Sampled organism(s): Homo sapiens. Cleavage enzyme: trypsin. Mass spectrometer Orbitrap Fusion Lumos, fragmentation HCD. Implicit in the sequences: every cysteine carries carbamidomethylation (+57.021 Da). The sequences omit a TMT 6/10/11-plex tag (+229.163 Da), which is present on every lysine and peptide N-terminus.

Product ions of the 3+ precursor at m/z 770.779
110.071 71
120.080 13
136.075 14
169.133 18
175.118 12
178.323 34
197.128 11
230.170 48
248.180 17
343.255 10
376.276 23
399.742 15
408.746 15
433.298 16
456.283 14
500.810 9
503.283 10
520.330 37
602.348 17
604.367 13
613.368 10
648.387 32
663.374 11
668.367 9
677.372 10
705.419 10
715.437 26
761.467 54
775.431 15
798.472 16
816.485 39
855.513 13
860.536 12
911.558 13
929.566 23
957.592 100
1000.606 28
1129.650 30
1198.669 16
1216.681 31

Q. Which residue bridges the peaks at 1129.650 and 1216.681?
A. A residue mass of 87.032, that of serine (S), matches the observed gap of 87.031.

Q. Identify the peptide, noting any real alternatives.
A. ICVITLAESHPVLQSGK
Est. probability: 99%

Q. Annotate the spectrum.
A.
- 376.276: y1
- 433.298: y2
- 520.330: y3
- 648.387: y4
- 761.467: y5
- 860.536: y6
- 957.592: y7
- 343.255: b1
- 503.283: b2
- 602.348: b3
- 715.437: b4
- 816.485: b5
- 929.566: b6
- 1000.606: b7
- 1129.650: b8
- 1216.681: b9
- 677.372: b10++
- 775.431: b12++
- 798.472: b5-H2O
- 911.558: b6-H2O
- 1198.669: b9-H2O
- 668.367: b10-H2O++
- 169.133: internal PV-CO
- 197.128: internal PV
- 110.071: immonium H
- 230.170: intact tag

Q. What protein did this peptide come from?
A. Protein Abitram (ABITRAM, Q9NX38), residues 45 to 61.

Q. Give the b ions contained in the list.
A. b1, b2, b3, b4, b5, b6, b7, b8, b9, b10 and b12.